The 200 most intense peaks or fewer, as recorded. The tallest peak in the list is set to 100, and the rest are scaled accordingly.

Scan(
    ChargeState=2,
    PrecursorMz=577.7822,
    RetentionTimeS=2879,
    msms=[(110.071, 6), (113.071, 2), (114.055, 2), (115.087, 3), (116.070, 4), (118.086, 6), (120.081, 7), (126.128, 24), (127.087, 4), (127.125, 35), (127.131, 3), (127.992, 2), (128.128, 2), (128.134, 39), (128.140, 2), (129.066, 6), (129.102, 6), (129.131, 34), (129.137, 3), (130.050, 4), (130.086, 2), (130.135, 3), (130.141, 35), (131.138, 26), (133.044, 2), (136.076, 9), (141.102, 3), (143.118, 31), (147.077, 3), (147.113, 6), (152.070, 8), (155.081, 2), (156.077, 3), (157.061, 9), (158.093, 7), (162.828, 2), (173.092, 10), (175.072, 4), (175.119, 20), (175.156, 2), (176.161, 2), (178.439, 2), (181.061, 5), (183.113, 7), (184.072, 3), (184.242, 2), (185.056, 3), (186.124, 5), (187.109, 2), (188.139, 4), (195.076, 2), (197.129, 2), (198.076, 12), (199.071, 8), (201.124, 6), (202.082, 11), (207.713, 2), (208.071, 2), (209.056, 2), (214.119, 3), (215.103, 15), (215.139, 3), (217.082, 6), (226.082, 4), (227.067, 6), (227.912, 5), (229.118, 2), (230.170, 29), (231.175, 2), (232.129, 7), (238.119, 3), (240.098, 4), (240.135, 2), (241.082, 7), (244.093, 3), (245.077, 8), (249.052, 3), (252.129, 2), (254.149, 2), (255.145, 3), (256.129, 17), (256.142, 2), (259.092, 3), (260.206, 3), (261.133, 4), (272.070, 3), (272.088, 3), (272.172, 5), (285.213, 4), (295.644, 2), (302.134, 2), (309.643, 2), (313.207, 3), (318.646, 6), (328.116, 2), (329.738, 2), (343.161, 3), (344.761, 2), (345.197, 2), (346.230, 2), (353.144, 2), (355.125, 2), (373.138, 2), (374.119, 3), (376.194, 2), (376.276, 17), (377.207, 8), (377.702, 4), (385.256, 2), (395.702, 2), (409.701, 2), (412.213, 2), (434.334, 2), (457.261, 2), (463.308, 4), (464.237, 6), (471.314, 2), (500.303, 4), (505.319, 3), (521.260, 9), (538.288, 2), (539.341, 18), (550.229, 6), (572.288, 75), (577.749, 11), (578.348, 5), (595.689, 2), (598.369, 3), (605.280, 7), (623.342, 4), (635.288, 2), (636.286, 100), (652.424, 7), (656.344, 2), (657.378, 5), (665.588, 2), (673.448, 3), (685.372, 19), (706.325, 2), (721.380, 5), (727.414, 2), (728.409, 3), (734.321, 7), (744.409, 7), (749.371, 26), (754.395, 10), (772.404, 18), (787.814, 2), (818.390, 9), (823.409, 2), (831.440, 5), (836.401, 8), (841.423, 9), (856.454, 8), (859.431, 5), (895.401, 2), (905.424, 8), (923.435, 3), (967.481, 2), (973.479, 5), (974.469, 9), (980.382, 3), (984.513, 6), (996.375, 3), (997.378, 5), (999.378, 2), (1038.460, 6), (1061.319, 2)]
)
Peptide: [+229.1629]-M[+15.9949]SGDLSSNV
Conf.: near certain, 99%
Modifications: a TMT 6/10/11-plex tag on the N-terminus and oxidation on M1; Elemental formula: C43[13C]4H80N11[15N]O19S; Calculated monoisotopic mass: 1153.5488 Da; Matched intensity: 49%; Protein match: Keratin, type II cytoskeletal 2 epidermal (KRT2, P35908); Position in protein: 491-499; Stretches of unproven order: none
Ions assigned:
mz,ion
636.286,b(4)
572.288,b(4)-CH4SO
128.134,reporter ion
127.125,reporter ion
130.141,reporter ion
129.131,reporter ion
230.170,tag ion
749.371,b(5)
131.138,reporter ion
126.128,reporter ion
685.372,b(5)-CH4SO
772.404,b(6)-CH4SO
215.103,y(2)-NH3
818.390,b(6)-H2O
521.260,b(3)
836.401,b(6)
377.207,b(1)
905.424,b(7)-H2O
232.129,y(2)
464.237,b(2)
118.086,y(1)
973.479,b(8)-CH4SO
721.380,a(5)
859.431,b(7)-CH4SO
129.137,reporter ion
127.131,reporter ion
214.119,y(2)-H2O
923.435,b(7)
130.135,reporter ion
128.140,reporter ion
457.261,b(3)-CH4SO
302.134,y(3)-NH3
128.128,reporter ion
231.175,tag ion isotope

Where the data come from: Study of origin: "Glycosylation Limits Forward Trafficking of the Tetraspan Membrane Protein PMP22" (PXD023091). Sampled organism(s): Homo sapiens. Sample details: strain: HEK293; material: cell lysate; treatment: anti-myc co-immunoprecipitation (PMP22 bait); extract: anti-myc immunoprecipitate; method: TMT 6-plex, MudPIT LC-MS/MS. The proteins had been digested by trypsin. How were the ions fragmented? By HCD.